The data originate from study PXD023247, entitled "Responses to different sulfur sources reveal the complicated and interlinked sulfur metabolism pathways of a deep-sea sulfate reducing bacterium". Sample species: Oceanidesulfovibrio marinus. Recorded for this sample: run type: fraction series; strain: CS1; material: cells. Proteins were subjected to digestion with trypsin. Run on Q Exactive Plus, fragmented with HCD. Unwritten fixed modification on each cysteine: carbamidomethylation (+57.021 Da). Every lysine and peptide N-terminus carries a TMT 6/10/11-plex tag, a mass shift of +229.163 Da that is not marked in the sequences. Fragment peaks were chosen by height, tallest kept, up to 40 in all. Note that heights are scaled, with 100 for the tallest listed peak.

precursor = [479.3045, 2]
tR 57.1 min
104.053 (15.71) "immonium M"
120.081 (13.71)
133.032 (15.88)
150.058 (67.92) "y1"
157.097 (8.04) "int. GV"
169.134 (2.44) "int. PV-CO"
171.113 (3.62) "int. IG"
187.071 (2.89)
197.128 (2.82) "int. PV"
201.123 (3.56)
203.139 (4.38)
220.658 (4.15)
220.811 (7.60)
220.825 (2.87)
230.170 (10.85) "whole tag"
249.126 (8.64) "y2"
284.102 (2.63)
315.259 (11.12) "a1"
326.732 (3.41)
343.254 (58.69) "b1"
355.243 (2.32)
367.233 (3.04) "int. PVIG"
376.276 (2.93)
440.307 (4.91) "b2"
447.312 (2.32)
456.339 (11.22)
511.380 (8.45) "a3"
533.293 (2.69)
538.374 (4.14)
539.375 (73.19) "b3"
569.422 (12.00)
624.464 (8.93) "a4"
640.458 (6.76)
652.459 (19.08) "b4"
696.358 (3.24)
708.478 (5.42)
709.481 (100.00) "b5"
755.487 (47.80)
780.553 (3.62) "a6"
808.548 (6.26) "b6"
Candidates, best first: {"LPVIGVM": "99%"}
PTMs: only the fixed ones
Formula: C42[13C]4H81N8[15N]O10S
Calculated mass: 956.5932 Da
Intensity explained: 72%
Backbone bonds with an ion: 6 of 6
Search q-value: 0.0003
Protein match: UTP--glucose-1-phosphate uridylyltransferase (galU, A0A6P1ZF85)
Measured neutral mass: 956.594 Da
Order taken from the database: none